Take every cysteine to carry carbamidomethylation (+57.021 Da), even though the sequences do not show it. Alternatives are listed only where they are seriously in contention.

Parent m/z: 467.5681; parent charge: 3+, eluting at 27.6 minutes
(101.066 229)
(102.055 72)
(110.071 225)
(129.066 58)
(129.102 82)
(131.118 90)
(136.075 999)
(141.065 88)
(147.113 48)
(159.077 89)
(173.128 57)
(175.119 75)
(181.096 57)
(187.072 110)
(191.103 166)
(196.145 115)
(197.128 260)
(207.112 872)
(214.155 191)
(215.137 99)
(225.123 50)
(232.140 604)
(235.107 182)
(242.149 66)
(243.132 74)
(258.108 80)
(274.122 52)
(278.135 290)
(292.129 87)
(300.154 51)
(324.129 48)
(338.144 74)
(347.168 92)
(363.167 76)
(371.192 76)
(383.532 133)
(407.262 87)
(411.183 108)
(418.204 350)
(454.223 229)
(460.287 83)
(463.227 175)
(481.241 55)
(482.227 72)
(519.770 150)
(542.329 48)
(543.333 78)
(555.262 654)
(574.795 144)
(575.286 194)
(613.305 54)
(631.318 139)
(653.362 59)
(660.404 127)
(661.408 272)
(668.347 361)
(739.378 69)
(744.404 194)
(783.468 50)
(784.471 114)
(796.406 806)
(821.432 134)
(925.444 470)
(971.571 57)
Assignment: AYQIEGAIHADGR
Certainty: firm, 99%
Mods: none | Chemical formula: C60H93N19O20 | Calculated monoisotopic mass: 1399.6844 Da | Explained intensity: 72% | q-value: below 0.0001 | Protein: beta-glucosidase (SMACR_02293, A0A8S8ZHS7) | Residues: 15-27 | Peptide ends: one end was not made by the enzyme
What each peak is:
E immonium 102.055
H immonium 110.071
int(GA) 129.066
Y immonium 136.075
int(EG-CO) 159.077
y1 175.119
int(EG) 187.072
a2 207.112
int(QI-CO) 214.155
int(IE-CO) 215.137
int(IE-H2O) 225.123
y2 232.140
b2 235.107
int(QI) 242.149
int(IE) 243.132
int(EGA) 258.108
y5++ 278.135
int(YQ) 292.129
int(IEG) 300.154
int(HAD) 324.129
y3 347.168
b3 363.167
int(QIE) 371.192
y4 418.204
y9-H2O++ 454.223
y9++ 463.227
y10++ 519.770
y5 555.262
y11-H2O++ 574.795
y11-NH3++ 575.286
y6 668.347
y7 739.378
y8 796.406
y9 925.444

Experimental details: Sample origin: Sordaria macrospora. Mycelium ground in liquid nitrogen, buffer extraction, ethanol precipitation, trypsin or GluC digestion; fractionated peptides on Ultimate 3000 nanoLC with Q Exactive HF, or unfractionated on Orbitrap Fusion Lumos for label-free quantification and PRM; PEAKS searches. Experimental condition: strain: R19027 (wild type); genotype: wild type; genome: PRJNA391581; material: mycelium; time: 7 days; medium: BMM liquid medium; method: trypsin digestion, pH 8. The digestion used trypsin.